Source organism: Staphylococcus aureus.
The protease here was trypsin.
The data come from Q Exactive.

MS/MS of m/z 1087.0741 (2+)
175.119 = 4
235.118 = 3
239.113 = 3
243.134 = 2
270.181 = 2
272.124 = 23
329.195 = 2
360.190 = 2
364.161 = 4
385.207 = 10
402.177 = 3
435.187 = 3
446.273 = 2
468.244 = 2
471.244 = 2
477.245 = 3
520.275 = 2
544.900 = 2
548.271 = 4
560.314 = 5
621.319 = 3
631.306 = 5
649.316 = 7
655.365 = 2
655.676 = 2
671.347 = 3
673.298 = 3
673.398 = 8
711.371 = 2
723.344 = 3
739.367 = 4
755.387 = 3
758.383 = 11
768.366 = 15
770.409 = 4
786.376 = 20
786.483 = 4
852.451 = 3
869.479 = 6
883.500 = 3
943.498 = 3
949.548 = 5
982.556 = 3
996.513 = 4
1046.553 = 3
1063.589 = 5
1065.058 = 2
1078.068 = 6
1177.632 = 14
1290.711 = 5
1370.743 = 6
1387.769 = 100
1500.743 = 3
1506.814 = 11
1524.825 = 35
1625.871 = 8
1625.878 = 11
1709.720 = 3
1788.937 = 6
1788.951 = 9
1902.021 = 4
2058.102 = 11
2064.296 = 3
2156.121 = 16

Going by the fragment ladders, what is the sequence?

Precursor at m/z 1087.0741 and 2+, hence neutral mass 2172.134 Da.

y series (read from the C-terminus; start 19.018, water plus a proton):
y1 175.119: +156.101 = R
y 446.273: +271.154 = a gap, not read here
y 560.314: +114.041 = N
y 673.398: +113.084 = L/I
y 786.483: +113.085 = L/I
y 949.548: +163.065 = Y
y 1063.589: +114.041 = N
y 1177.632: +114.043 = N
y 1290.711: +113.079 = L/I
y 1387.769: +97.058 = P
y 1524.825: +137.056 = H
y 1625.878: +101.053 = T
y 1788.937: +163.059 = Y
y 1902.021: +113.084 = L/I
y 2058.102: +156.081 = a gap, perhaps G + V
Subtracting the last y ion from MH+: 115.04 = D

From the N-terminus, the b series, with one proton (1.007) as its origin:
b 272.124: +271.117 = a gap, perhaps D + R
b 385.207: +113.083 = L/I
b 548.271: +163.064 = Y
b 649.316: +101.045 = T
b 786.376: +137.060 = H
b 996.513: +210.137 = a gap, perhaps L/I + P
b 1500.743: +504.230 = a gap, not read here

Combined: D[156.081 Da]LYTHPLNNYLLN[271.154 Da]R. These steps give only the mass of each gap. Any L could be I.

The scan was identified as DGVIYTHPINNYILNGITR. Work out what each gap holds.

GV accounts for the 156.081 gap (calc. 156.090).
GIT accounts for the 271.154 gap (calc. 271.153).
The peptide's calculated mass is 2172.133 Da.

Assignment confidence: 0.99
Ion assignments:
y12: 1387.769
y13: 1524.825
b3: 272.124
b7: 786.376
b7-H2O: 768.366
y10: 1177.632
a7: 758.383
y14: 1625.878
y13-H2O: 1506.814
y18: 2058.102
b4: 385.207
y6: 673.398
b6: 649.316
y15: 1788.937
y12-NH3: 1370.743
parent-H2O^2: 1078.068
b6-H2O: 631.306
y9: 1063.589
y11: 1290.711
y8: 949.548
y5: 560.314
y1: 175.119
b5: 548.271
b9: 996.513
y7: 786.483
y16: 1902.021
YTH internal: 402.177
b13: 1500.743
HP internal: 235.118
TH internal: 239.113
a6: 621.319
y9-NH3: 1046.553
a5: 520.275
y4: 446.273
GVI internal: 270.181